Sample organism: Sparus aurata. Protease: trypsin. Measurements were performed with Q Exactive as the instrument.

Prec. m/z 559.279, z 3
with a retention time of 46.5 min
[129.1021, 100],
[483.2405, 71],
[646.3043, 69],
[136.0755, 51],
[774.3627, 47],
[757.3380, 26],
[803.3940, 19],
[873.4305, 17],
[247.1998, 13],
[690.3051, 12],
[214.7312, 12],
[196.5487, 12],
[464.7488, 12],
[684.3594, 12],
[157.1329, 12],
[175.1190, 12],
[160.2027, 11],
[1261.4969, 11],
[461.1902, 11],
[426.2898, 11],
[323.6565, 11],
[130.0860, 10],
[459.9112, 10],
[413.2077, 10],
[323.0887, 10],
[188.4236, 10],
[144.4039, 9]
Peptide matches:
  IKLDSDMVQYGGHGR, probability 0.90
Molecular formula: C71H114N22O23S
Calculated mass: 1674.8148 Da
Cleavages seen: 5 of 14
From protein: 1,4-alpha-glucan branching enzyme (GBE1, A0A671V463)
Protein positions: 633-647
Species: Sparus aurata
Precursor neutral mass: 1674.815 Da
Order taken from the database: I1-M7, G11-G14
Peak annotations: 136.0755 imm(Y); 175.1190 y1; 323.6565 y6^2+; 483.2405 y5; 646.3043 y6; 757.3380 y7-NH3; 774.3627 y7; 803.3940 b7; 873.4305 y8